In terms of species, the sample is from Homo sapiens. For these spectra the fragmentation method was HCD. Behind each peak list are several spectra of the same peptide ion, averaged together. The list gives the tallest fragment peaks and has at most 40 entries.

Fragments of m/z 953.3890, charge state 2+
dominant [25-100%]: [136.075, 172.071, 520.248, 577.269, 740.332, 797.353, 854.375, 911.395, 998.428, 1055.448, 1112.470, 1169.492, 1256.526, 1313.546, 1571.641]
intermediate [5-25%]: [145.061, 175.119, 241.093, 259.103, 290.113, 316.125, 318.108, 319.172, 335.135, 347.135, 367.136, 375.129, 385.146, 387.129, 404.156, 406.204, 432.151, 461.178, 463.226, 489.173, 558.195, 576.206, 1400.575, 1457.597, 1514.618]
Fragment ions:
- 175.119: y1
- 319.172: y3
- 406.204: y4
- 463.226: y5
- 520.248: y6
- 577.269: y7
- 740.332: y8
- 797.353: y9
- 854.375: y10
- 911.395: y11
- 998.428: y12
- 1055.448: y13
- 1112.470: y14
- 1169.492: y15
- 1256.526: y16
- 1313.546: y17
- 1400.575: y18
- 1457.597: y19
- 1514.618: y20
- 1571.641: y21
- 172.071: b2
- 335.135: b3
- 318.108: b3-NH3
- 375.129: b4-NH3
- 432.151: b5-NH3
- 489.173: b6-NH3
- 576.206: b7-NH3
- 145.061: int. GS
- 259.103: int. GGGS
- 136.075: immonium Y
Best candidate: GNYGGGSGSGGGSGGGYGGGSGSR - 0.99
Chemical formula: C73H108N28O33
Theoretical neutral mass: 1904.7634 Da
Intensity explained: 92%
Cleavages seen: 21 of 23
Organism: Homo sapiens
Residues the ladder does not order: G1-N2, G22-S23